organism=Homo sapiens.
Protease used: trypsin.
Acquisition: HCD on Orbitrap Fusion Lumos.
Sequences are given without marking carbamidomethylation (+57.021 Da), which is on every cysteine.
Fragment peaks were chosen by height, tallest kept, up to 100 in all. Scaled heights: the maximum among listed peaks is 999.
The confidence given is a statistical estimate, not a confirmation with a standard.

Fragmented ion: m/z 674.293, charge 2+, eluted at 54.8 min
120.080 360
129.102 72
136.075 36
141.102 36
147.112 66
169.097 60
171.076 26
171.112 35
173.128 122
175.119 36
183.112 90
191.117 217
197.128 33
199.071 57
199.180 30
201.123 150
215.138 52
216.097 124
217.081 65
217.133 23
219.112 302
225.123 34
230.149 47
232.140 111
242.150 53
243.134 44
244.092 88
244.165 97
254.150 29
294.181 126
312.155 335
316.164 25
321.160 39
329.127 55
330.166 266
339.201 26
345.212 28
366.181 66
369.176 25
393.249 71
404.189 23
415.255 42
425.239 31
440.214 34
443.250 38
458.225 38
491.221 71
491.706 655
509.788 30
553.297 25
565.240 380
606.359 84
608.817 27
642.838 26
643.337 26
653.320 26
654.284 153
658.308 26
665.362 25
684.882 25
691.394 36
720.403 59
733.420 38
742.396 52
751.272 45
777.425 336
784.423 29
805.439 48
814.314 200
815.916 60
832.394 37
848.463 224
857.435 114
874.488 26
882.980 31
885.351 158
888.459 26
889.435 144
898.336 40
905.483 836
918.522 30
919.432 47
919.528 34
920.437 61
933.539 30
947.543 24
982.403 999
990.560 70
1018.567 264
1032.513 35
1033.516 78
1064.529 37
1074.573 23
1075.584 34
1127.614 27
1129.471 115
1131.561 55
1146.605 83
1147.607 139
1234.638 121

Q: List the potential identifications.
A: AFFPACYSGDGR
Estimated confidence: 99%

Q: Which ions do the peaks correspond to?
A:
982.403,y9
491.706,y9++
565.240,y10++
120.080,imm(F)
219.112,b2
191.117,a2
814.314,y7
885.351,y8
654.284,y6
1129.471,y10
232.140,y2
491.221,y5
366.181,b3
329.127,int. PAC
175.119,y1
136.075,imm(Y)
316.164,int. FPA
404.189,y4
Probably co-isolated: ISELGAGNGGVVFK (2+, m/z 674.37): y1 147.112, b2 201.123, y2 294.181, b3 330.166, y3 393.249, b4 443.250, y6 606.359, y7 720.403, y8 777.425, y9 848.463, y10 905.483, y11 1018.567, y12 1147.607, y13 1234.638